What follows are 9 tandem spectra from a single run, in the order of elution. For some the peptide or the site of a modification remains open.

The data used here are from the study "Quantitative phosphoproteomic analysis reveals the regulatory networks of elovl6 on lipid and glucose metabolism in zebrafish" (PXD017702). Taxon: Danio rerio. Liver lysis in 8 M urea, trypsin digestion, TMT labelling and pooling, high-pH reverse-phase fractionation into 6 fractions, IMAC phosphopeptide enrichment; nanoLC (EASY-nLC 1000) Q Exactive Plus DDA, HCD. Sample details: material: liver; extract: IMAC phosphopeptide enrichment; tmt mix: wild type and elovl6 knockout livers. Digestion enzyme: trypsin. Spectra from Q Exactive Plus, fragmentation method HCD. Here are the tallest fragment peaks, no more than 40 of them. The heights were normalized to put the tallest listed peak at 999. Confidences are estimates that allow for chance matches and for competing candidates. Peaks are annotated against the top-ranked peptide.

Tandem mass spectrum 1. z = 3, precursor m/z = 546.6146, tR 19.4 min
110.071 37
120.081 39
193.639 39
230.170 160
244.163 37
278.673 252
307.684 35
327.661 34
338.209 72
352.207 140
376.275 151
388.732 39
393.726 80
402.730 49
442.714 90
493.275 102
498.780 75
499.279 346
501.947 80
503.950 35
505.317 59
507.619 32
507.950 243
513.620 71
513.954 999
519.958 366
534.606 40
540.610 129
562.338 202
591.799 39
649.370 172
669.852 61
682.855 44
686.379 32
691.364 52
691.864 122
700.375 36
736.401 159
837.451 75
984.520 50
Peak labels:
m/z 376.28: y1
m/z 505.32: y2
m/z 562.34: y3
m/z 649.37: y4
m/z 736.40: y5
m/z 837.45: y6
m/z 984.52: y7
m/z 193.64: b1++
m/z 244.16: b2++
m/z 327.66: b3++
m/z 278.67: b3-H3PO4++
m/z 352.21: b4-H3PO4++
m/z 402.73: b5-H3PO4++
m/z 442.71: b5-H2O++
m/z 513.95: prec-H3PO4+++
m/z 540.61: prec-H2O+++
m/z 120.08: imm F
m/z 230.17: cleaved tag
Best match: [+229.1629]-RTS[+79.9663]FTSSGEK[+229.1629] (probable, 95%)
Mods: a TMT 6/10/11-plex tag on the N-terminus, phosphorylation on S3 and a TMT 6/10/11-plex tag on K10 | Share of listed intensity explained: 58% | From protein: Actin-associated protein FAM107A (si:ch211-236d3.4, A0A8M3AXE0) | Residues whose order the peaks leave open: none

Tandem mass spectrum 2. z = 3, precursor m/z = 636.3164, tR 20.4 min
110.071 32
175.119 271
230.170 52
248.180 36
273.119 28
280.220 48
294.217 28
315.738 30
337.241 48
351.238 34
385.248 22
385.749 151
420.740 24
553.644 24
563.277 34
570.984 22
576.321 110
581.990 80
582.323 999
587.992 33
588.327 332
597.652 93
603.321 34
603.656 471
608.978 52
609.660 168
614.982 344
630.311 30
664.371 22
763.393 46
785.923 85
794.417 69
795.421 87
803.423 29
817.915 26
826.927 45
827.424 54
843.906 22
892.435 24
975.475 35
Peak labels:
m/z 175.12: y1
m/z 563.28: y5
m/z 763.39: y7
m/z 892.44: y8
m/z 294.22: b1++
m/z 351.24: b2++
m/z 273.12: y2-NH3
m/z 975.48: y9-CH4SO
m/z 385.75: b3-H3PO4++
m/z 603.66: prec-H3PO4+++
m/z 614.98: prec-CH4SO+++
m/z 630.31: prec-H2O+++
m/z 230.17: cleaved tag
Best match: [+229.1629]-K[+229.1629]NS[+79.9663]M[+15.9949]ESISSVDR (confident, 99%)
Mods: a TMT 6/10/11-plex tag on the N-terminus, a TMT 6/10/11-plex tag on K1, phosphorylation on S3 and oxidation on M4 | Share of listed intensity explained: 37% | From protein: Protein scribble homolog (scrib, Q4H4B6) | Residues whose order the peaks leave open: S3-M4, S6-I7, S8-D11

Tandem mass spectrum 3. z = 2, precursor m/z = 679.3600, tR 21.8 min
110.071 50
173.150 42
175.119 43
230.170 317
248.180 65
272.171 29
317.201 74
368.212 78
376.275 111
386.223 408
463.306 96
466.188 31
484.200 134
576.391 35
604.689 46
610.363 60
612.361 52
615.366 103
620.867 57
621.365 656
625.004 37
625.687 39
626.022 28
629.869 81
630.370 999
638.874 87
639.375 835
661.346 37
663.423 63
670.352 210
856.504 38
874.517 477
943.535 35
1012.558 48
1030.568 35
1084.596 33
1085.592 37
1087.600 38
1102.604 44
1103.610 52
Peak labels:
m/z 376.28: y1
m/z 463.31: y2
m/z 576.39: y3
m/z 663.42: y4
m/z 874.52: y6
m/z 317.20: b1
m/z 484.20: b2
m/z 856.50: y6-H2O
m/z 943.54: y7-H3PO4
m/z 386.22: b2-H3PO4
m/z 466.19: b2-H2O
m/z 630.37: prec-H3PO4++
m/z 670.35: prec-H2O++
m/z 230.17: cleaved tag
Best match: [+229.1629]-SS[+79.9663]PNSLSK[+229.1629] (confident, 99%)
Mods: a TMT 6/10/11-plex tag on the N-terminus, phosphorylation on S2 and a TMT 6/10/11-plex tag on K8 | Share of listed intensity explained: 53% | From protein: Transcription factor SOX-6 isoform X9 (sox6, A0AB32TT03) | Residues whose order the peaks leave open: P3-N4

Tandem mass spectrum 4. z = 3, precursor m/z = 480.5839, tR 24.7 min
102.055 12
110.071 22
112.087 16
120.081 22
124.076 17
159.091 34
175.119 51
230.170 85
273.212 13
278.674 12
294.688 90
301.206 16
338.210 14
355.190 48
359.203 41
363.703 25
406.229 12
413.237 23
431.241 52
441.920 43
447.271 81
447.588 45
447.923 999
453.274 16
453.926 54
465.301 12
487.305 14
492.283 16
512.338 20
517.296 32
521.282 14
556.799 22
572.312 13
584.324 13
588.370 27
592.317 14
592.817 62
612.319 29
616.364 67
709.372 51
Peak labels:
m/z 175.12: y1
m/z 359.20: y3
m/z 363.70: y6++
m/z 413.24: y7++
m/z 301.21: b1
m/z 612.32: y5-NH3
m/z 709.37: y6-NH3
m/z 355.19: y6-NH3++
m/z 521.28: y9-H3PO4++
m/z 517.30: b3-H3PO4
m/z 616.36: b4-H3PO4
m/z 492.28: b7-H3PO4++
m/z 584.32: b9-H3PO4++
m/z 273.21: a1
m/z 447.92: prec-H3PO4+++
m/z 112.09: imm R-NH3
m/z 120.08: imm F
m/z 230.17: cleaved tag
Best match: [+229.1629]-AFS[+79.9663]VPNRPSR (confident, 99%)
Mods: a TMT 6/10/11-plex tag on the N-terminus and phosphorylation on S3 | Share of listed intensity explained: 69% | From protein: Disabled homolog 2-interacting protein (rasal3, E7FDZ7) | Residues whose order the peaks leave open: F2-S3, P5-R7, P8-S9

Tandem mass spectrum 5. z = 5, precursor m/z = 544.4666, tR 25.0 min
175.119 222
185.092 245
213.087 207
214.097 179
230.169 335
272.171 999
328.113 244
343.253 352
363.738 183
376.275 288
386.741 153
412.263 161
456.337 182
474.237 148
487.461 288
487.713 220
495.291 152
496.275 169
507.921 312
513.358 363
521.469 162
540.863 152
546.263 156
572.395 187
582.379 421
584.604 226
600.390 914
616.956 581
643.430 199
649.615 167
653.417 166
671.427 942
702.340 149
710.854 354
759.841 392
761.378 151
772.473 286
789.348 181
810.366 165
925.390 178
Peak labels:
m/z 175.12: y1
m/z 272.17: y2
m/z 759.84: y12++
m/z 810.37: y13++
m/z 925.39: y15++
m/z 649.62: y16+++
m/z 343.25: b1
m/z 456.34: b2
m/z 513.36: b3
m/z 600.39: b4
m/z 671.43: b5
m/z 772.47: b6
m/z 710.85: y12-H3PO4++
m/z 761.38: y13-H3PO4++
m/z 582.38: b4-H2O
m/z 653.42: b5-H2O
m/z 572.40: a4
m/z 643.43: a5
m/z 540.86: prec-H2O^5
m/z 185.09: internal PD-CO
m/z 213.09: internal PD
m/z 328.11: internal PDD
m/z 230.17: cleaved tag
Best match: [+229.1629]-ILGSATPDDTPQERPNSDRS[+79.9663]PR (probable, 90%) or [+229.1629]-ILGSATPDDTPQERPNS[+79.9663]DRSPR (unlikely, 5%)
Mods: a TMT 6/10/11-plex tag on the N-terminus and phosphorylation on S20 | Share of listed intensity explained: 68% | From protein: SUZ RNA-binding domain-containing (szrd1, Q504E7) | Residues whose order the peaks leave open: P11-S20

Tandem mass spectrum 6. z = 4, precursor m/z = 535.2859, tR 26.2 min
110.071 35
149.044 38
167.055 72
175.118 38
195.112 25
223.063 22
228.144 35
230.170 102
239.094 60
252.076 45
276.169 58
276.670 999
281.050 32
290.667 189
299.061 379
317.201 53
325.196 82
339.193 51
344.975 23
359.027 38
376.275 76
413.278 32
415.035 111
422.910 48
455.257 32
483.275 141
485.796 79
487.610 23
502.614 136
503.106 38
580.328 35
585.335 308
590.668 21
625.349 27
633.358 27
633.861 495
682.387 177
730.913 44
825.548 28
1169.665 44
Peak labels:
m/z 175.12: y1
m/z 825.55: y5
m/z 413.28: y5++
m/z 1169.67: y8
m/z 585.34: y8++
m/z 633.86: y9++
m/z 422.91: y9+++
m/z 682.39: y10++
m/z 455.26: y10+++
m/z 730.91: y11++
m/z 487.61: y11+++
m/z 317.20: b1
m/z 625.35: y9-NH3++
m/z 483.28: b3-H3PO4
m/z 580.33: b4-H3PO4
m/z 230.17: cleaved tag
Best match: [+229.1629]-SPS[+79.9663]PPPPPC[+57.0215]SPPVK[+229.1629]R (confident, 98%)
Mods: a TMT 6/10/11-plex tag on the N-terminus, phosphorylation on S3, carbamidomethylation on C9 and a TMT 6/10/11-plex tag on K14 | Share of listed intensity explained: 38% | From protein: NFATC2-interacting protein (nfatc2ip, F1Q553) | Residues whose order the peaks leave open: P2-P4, P8-S10, P11-K14

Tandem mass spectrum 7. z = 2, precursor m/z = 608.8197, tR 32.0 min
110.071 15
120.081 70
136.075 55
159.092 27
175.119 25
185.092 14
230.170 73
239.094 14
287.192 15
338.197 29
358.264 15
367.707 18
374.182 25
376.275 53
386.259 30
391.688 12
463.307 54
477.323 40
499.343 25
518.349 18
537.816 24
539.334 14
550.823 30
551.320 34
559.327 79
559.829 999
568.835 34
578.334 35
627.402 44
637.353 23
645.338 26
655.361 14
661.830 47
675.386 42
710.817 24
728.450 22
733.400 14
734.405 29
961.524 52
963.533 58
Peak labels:
m/z 175.12: y1
m/z 287.19: b1
m/z 386.26: b2
m/z 499.34: b3
m/z 627.40: b4
m/z 728.45: b5
m/z 733.40: y6-H3PO4
m/z 358.26: a2
m/z 559.83: prec-H3PO4++
m/z 120.08: imm F
m/z 230.17: cleaved tag
Best match: [+229.1629]-GVLQTFS[+79.9663]R (probable, 95%)
Mods: a TMT 6/10/11-plex tag on the N-terminus and phosphorylation on S7 | Share of listed intensity explained: 59% | From protein: Transient receptor potential cation channel subfamily V member 1 isoform X1 (trpv1, A0AC58JJJ2) | Residues whose order the peaks leave open: F6-S7

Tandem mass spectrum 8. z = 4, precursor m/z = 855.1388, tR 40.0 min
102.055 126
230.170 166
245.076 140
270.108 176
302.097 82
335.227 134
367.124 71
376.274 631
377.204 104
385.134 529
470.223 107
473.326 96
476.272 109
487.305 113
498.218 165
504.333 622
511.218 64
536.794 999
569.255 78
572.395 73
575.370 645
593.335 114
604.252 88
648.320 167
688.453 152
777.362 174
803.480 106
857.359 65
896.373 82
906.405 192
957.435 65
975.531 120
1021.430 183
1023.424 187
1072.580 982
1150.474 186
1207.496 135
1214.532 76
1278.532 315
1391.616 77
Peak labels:
m/z 376.27: y1
m/z 504.33: y2
m/z 575.37: y3
m/z 688.45: y4
m/z 803.48: y5
m/z 975.53: y7
m/z 1072.58: y8
m/z 536.79: y8++
m/z 593.34: y9++
m/z 377.20: b1
m/z 476.27: b2
m/z 648.32: b4
m/z 777.36: b5
m/z 906.41: b6
m/z 1021.43: b7
m/z 1150.47: b8
m/z 1207.50: b9
m/z 1278.53: b10
m/z 1391.62: b11
m/z 487.31: y2-NH3
m/z 957.44: b7-CH4SO
m/z 1214.53: b10-CH4SO
m/z 245.08: internal DE
m/z 270.11: internal PGD
m/z 302.10: internal GDE
m/z 385.13: internal PGDD
m/z 498.22: internal PGDDL
m/z 569.26: internal PGDDLA
m/z 102.06: imm E
m/z 230.17: cleaved tag
Best match: [+229.1629]-M[+15.9949]VGDEEDEGALSDS[+79.9663]EGNTALPGDDLAQK[+229.1629] (possible, 45%) or [+229.1629]-M[+15.9949]VGDEEDEGALS[+79.9663]DSEGNTALPGDDLAQK[+229.1629] (possible, 45%) or [+229.1629]-M[+15.9949]VGDEEDEGALSDSEGNT[+79.9663]ALPGDDLAQK[+229.1629] (unlikely, 5%)
From protein: Protein phosphatase 1, regulatory (inhibitor) subunit 2 (ppp1r2, Q6P0J0)

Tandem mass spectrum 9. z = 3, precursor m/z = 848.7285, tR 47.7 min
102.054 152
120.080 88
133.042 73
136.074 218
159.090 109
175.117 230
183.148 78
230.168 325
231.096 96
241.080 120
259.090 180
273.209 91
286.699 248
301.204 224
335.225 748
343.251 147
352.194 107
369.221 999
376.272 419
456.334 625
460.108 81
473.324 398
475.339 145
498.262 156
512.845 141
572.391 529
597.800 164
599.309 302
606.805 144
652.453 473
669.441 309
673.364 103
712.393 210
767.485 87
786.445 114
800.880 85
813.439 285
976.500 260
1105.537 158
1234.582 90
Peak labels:
m/z 175.12: y1
m/z 369.22: y3
m/z 498.26: y4
m/z 599.31: y5
m/z 712.39: y6
m/z 813.44: y7
m/z 976.50: y8
m/z 1105.54: y9
m/z 1234.58: y10
m/z 343.25: b1
m/z 456.33: b2
m/z 652.45: b4
m/z 767.49: b5
m/z 352.19: y3-NH3
m/z 231.10: internal TE
m/z 241.08: internal EE-H2O
m/z 259.09: internal EE
m/z 102.05: imm E
m/z 133.04: imm C(cam)
m/z 136.07: imm Y
m/z 230.17: cleaved tag
Best match: [+229.1629]-LLPVDS[+79.9663]C[+57.0215]DTEEYTLTEPPR (probable, 85%) or [+229.1629]-LLPVDSC[+57.0215]DT[+79.9663]EEYTLTEPPR (unlikely, 15%)
Mods: a TMT 6/10/11-plex tag on the N-terminus, phosphorylation on S6 and carbamidomethylation on C7 | Share of listed intensity explained: 56% | From protein: Gem-associated protein 2 (gemin2, A0A8M1N4X7) | Residues whose order the peaks leave open: P3-V4, S6-T9